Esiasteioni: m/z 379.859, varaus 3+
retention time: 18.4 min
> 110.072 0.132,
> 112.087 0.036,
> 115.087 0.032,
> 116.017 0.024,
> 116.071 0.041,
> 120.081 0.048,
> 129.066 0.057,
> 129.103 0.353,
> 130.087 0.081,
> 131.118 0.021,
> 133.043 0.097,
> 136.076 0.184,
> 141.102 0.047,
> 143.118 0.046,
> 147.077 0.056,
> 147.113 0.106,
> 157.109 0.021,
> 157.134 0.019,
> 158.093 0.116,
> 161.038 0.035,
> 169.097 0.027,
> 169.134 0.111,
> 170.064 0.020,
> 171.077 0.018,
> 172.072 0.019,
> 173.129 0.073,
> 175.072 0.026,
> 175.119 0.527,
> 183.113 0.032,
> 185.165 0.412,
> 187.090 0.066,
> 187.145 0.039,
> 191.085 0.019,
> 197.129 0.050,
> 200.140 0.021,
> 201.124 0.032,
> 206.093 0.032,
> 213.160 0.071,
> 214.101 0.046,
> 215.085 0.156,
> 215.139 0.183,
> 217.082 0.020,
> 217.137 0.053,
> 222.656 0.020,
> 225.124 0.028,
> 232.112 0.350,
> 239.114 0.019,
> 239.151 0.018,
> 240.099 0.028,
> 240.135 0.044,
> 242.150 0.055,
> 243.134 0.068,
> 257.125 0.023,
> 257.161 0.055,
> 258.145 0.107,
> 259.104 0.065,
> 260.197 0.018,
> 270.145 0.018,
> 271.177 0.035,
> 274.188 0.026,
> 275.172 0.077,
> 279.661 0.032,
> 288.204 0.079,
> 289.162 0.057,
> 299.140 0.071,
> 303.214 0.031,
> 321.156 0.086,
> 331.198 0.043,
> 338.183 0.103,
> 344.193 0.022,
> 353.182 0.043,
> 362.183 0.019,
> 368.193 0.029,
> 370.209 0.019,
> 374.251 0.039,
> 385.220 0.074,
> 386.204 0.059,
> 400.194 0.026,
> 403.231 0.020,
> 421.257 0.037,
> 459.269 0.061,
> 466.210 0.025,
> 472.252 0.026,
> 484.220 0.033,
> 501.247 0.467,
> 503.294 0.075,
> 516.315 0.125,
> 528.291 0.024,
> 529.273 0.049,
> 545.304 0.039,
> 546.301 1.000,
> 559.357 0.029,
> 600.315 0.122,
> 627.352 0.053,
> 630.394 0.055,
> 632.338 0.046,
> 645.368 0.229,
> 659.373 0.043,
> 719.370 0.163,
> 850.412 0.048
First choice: SSLMSEEAKR, 90%
Modified residues: none
Explained intensity: 15%
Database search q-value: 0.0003
Source protein: Syntaxin-8 (Stx8, O88983)
Interpreted peaks: y1 175.119; y6 719.370; y1-NH3 158.093; y4 503.294; a2 147.077; y7 850.412; y5 632.338; y3 374.251; immonium R-NH3 112.087; y2 303.214; b2 175.072; y1-H2O 157.109; b3-H2O 270.145

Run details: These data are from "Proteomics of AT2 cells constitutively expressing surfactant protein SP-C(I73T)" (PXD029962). This one is from Mus musculus. Proteomic comparison of isolated lung alveolar type 2 cells from postnatal day 21 mice. Mice carry the surfactant protein C I73T knock-in mutation, with or without AT2-specific Emc3 deletion, and are compared with controls. The aim is to see how Emc3 loss changes the proteome altered by the mutation. Sample details: strain: C57BL/6J; material: isolated lung alveolar type 2 cells; genotype: Sftpc I73T knock-in (I73T/CreERT). Proteins were cut into peptides with trypsin. The peptide ions were fragmented by HCD; the mass spectrometer was Q Exactive HF.